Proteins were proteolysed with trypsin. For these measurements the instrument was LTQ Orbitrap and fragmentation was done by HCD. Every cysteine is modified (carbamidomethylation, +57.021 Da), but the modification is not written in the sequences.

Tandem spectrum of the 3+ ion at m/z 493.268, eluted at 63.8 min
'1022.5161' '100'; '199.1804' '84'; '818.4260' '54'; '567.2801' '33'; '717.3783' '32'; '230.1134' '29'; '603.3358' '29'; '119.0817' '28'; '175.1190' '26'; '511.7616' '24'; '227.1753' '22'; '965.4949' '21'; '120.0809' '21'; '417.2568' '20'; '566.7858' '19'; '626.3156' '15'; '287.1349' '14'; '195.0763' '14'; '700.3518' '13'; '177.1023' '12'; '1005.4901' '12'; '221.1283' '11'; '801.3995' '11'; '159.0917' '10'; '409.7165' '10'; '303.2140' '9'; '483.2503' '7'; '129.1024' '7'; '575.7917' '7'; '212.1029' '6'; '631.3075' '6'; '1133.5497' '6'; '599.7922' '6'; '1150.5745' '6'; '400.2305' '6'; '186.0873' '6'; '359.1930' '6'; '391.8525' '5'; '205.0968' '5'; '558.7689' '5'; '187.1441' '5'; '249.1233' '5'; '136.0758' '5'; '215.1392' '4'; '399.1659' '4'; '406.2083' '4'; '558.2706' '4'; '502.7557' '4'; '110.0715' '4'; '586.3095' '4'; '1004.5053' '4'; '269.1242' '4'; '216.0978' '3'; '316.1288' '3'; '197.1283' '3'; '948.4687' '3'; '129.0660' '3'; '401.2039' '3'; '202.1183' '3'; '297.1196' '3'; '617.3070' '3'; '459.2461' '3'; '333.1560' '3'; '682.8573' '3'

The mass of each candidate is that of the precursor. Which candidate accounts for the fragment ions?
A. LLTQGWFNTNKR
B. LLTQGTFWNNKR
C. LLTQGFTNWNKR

The peptide is LLTQGFTNWNKR (C).

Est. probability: 99%
Peak labels:
y1	175.1190
y2	303.2140
y3	417.2568
y4	603.3358
y5	717.3783
y5^2	359.1930
y6	818.4260
y6^2	409.7165
y7	965.4949
y7^2	483.2503
y8	1022.5161
y8^2	511.7616
y9	1150.5745
y9^2	575.7917
y10^2	626.3156
y11^2	682.8573
b2	227.1753
y3-NH3	400.2305
y4-NH3	586.3095
y5-NH3	700.3518
y6-NH3	801.3995
y6-NH3^2	401.2039
y7-NH3	948.4687
y8-H2O	1004.5053
y8-NH3	1005.4901
y8-H2O^2	502.7557
y9-NH3	1133.5497
y9-H2O^2	566.7858
y9-NH3^2	567.2801
y10-H2O^2	617.3070
a2	199.1804
int GF-CO	177.1023
int QG	186.0873
int LT-CO	187.1441
int LT-H2O	197.1283
int TQ-CO	202.1183
int GF	205.0968
int TQ-H2O	212.1029
int LT	215.1392
int TN	216.0978
int FT-CO	221.1283
int TQ	230.1134
int FT	249.1233
int TQG-H2O	269.1242
int TQG	287.1349
int QGF	333.1560
imm F	120.0809
imm W	159.0917